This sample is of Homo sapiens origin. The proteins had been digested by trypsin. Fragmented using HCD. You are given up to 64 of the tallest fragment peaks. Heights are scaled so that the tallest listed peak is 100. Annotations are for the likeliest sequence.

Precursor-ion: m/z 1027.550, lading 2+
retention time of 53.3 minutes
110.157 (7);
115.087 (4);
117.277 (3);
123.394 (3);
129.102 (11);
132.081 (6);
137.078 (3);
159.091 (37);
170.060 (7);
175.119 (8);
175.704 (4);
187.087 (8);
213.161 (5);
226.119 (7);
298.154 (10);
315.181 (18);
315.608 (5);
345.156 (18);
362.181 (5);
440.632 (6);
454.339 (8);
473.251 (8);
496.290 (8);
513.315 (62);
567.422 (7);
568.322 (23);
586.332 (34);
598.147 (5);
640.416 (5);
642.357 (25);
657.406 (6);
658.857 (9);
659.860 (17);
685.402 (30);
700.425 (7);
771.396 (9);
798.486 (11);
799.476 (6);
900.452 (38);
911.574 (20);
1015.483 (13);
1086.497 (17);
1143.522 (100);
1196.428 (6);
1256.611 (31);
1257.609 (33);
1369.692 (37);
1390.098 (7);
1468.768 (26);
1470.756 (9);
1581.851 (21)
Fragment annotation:
mz,ion
175.12,y1
513.32,y4
642.36,y5
771.40,y6
900.45,y7
1015.48,y8
1086.50,y9
1143.52,y10
1256.61,y11
1369.69,y12
1468.77,y13
1581.85,y14
345.16,b3
473.25,b4
586.33,b5
685.40,b6
798.49,b7
911.57,b8
496.29,y4-NH3
568.32,b5-H2O
657.41,a6
213.16,internal-LV
226.12,internal-PQ
315.18,internal-WK
454.34,internal-KLVL
159.09,W immonium
1257.61,y11 iso1
Sequences that fit:
1) SAWKLVLLGADEEEPQLR [secure, 99%]
PTMs: none; Calculated monoisotopic mass: 2053.0844 Da; Bonds covered: 13 of 17; Protein match: Thiamine-triphosphatase (THTPA, Q9BU02); Neutral mass: 2053.085 Da; Stretches of unproven order: S1-W3, P15-L17